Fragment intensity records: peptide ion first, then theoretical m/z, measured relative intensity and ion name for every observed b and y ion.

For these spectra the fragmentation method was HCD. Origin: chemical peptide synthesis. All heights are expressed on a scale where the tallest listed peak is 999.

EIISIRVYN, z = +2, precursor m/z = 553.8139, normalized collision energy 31
	133.061=200 y_1
	243.134=390 b_2
	296.124=100 y_2
	356.218=30 b_3
	376.208=10 y_6 2+
	432.751=50 y_7 2+
	551.294=290 y_4
	664.378=240 y_5
	712.435=20 b_6
	751.410=999 y_6
	811.504=30 b_7
	864.494=729 y_7
	974.567=40 b_8

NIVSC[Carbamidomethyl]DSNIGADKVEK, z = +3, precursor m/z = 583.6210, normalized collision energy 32
	147.113=380 y_1
	228.134=909 b_2
	276.155=170 y_2
	327.203=140 b_3
	373.706=40 y_7 2+
	375.224=130 y_3
	430.248=50 y_8 2+
	503.319=210 y_4
	530.785=70 y_10 2+
	588.299=110 y_11 2+
	618.346=100 y_5
	668.314=430 y_12 2+
	689.383=140 y_6
	711.830=899 y_13 2+
	746.404=999 y_7
	761.364=869 y_14 2+
	776.324=70 b_7
	859.488=270 y_8
	890.367=50 b_8
	973.531=150 y_9
	1060.563=240 y_10
	1175.590=180 y_11

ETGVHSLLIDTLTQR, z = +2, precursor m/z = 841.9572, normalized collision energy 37
	175.119=290 y_1
	231.098=60 b_2
	288.119=190 b_3
	404.225=80 y_3
	517.309=90 y_4
	524.246=160 b_5
	611.278=120 b_6
	618.357=839 y_5
	648.867=100 y_11 2+
	724.362=80 b_7
	733.384=270 y_6
	846.468=440 y_7
	959.552=639 y_8
	1072.636=450 y_9
	1159.668=999 y_10
	1296.727=430 y_11

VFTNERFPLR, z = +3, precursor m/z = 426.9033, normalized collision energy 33
	175.119=300 y_1
	247.144=30 b_2
	288.203=20 y_2
	344.716=80 y_5 2+
	385.256=80 y_3
	409.238=20 y_6 2+
	466.259=70 y_7 2+
	516.783=849 y_8 2+
	532.324=90 y_4
	590.317=999 y_9 2+

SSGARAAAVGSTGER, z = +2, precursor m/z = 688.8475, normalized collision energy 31
	175.119=999 y_1
	361.183=90 y_3
	459.231=380 b_5
	462.231=90 y_4
	549.263=160 y_5
	601.815=130 y_13 2+
	606.284=589 y_6
	672.342=210 b_8
	705.353=440 y_7
	771.411=380 b_9
	776.390=609 y_8
	828.432=240 b_10
	847.427=490 y_9
	915.464=210 b_11
	918.464=919 y_10
	1016.512=210 b_12
	1073.533=270 b_13
	1074.565=90 y_11
	1202.576=689 b_14

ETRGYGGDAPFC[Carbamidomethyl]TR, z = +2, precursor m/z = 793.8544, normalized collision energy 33
	175.119=140 y_1
	276.167=50 y_2
	387.199=90 b_3
	436.197=40 y_3
	444.220=10 b_4
	502.725=20 b_10 2+
	572.248=30 y_10 2+
	583.266=20 y_4
	607.283=20 b_5
	664.305=30 b_6
	678.809=60 y_12 2+
	680.318=190 y_5
	721.326=20 b_7
	729.333=799 y_13 2+
	751.356=999 y_6
	836.353=839 b_8
	866.383=20 y_7
	907.390=170 b_9
	923.404=60 y_8
	980.425=180 y_9
	1004.443=20 b_10
	1143.489=70 y_10
	1151.512=70 b_11
	1200.510=210 y_11
	1311.542=30 b_12
	1412.590=30 b_13

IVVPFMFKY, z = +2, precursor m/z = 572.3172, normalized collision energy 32
	182.081=150 y_1
	213.160=999 b_2
	310.176=120 y_2
	312.228=50 b_3
	416.707=300 y_6 2+
	457.245=120 y_3
	466.241=70 y_7 2+
	588.285=100 y_4
	735.353=160 y_5
	832.406=629 y_6
	931.475=270 y_7

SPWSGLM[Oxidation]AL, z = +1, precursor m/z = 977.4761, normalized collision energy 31
	185.092=400 b_2
	350.174=779 y_3
	371.171=999 b_3
	458.203=779 b_4
	463.258=150 y_4
	515.225=609 b_5
	520.280=90 y_5
	607.312=270 y_6
	628.309=959 b_6
	775.344=509 b_7
	793.391=150 y_7
	846.381=310 b_8
	890.444=200 y_8

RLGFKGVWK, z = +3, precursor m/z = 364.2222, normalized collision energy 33
	147.113=899 y_1
	270.192=150 b_2
	309.192=40 y_5 2+
	327.214=959 b_3
	330.203=190 b_6 2+
	333.192=999 y_2
	379.737=70 b_7 2+
	432.261=100 y_3
	474.282=739 b_4
	489.282=739 y_4
	602.377=240 b_5
	617.377=120 y_5
	659.399=240 b_6
	758.467=110 b_7

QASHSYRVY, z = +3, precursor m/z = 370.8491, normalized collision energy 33
	182.081=110 y_1
	281.150=30 y_2
	412.706=270 y_6 2+
	415.699=10 b_7 2+
	437.251=200 y_3
	456.222=130 y_7 2+
	491.741=50 y_8 2+
	600.314=310 y_4
	674.289=20 b_6
	687.346=999 y_5
	824.405=70 y_6
	911.437=20 y_7

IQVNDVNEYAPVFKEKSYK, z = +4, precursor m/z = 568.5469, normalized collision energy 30
	147.113=50 y_1
	242.150=480 b_2
	310.176=40 y_2
	341.218=180 b_3
	375.882=90 y_9 3+
	397.208=70 y_3
	399.561=20 y_10 3+
	455.261=90 b_4
	465.258=50 y_7 2+
	514.792=50 y_8 2+
	525.303=60 y_4
	563.319=999 y_9 2+
	570.288=849 b_5
	598.837=589 y_10 2+
	654.346=60 y_5
	669.357=120 b_6
	680.369=500 y_11 2+
	709.025=10 b_18 3+
	744.890=260 y_12 2+
	782.441=50 y_6
	783.400=70 b_7
	801.912=519 y_13 2+
	851.446=30 y_14 2+
	912.442=40 b_8
	929.509=120 y_7
	965.981=30 y_16 2+
	1028.578=30 y_8
	1125.630=230 y_9
	1196.667=60 y_10
	1359.731=20 y_11

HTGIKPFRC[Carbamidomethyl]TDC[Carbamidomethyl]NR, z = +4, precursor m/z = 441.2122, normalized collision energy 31
	175.119=30 y_1
	239.114=130 b_2
	289.162=20 y_2
	296.135=90 b_3
	409.178=160 y_9 3+
	409.219=80 b_4
	449.193=120 y_3
	451.877=10 y_10 3+
	491.203=40 y_7 2+
	508.578=10 y_12 3+
	542.261=60 y_13 3+
	564.219=20 y_4
	564.737=210 y_8 2+
	613.264=999 y_9 2+
	677.311=50 y_10 2+
	825.298=20 y_6

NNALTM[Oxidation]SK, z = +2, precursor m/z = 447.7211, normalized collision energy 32
	147.113=170 y_1
	229.093=609 b_2
	234.145=240 y_2
	300.130=300 b_3
	381.180=290 y_3
	482.228=999 y_4
	595.312=609 y_5
	666.349=430 y_6
	780.392=70 y_7

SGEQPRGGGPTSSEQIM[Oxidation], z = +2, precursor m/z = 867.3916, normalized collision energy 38
	145.061=90 b_2
	166.053=999 y_1
	274.103=200 b_3
	279.137=609 y_2
	402.162=110 b_4
	407.196=30 y_3
	462.220=30 b_10 2+
	512.744=60 b_11 2+
	556.260=30 b_12 2+
	599.776=20 b_13 2+
	655.316=120 b_6
	664.297=30 b_14 2+
	712.337=30 b_7
	769.359=80 b_8
	826.380=190 b_9
	923.433=20 b_10
	1024.481=180 b_11
	1111.513=120 b_12
	1198.545=80 b_13
	1327.587=360 b_14
	1332.621=30 y_13
	1455.646=160 b_15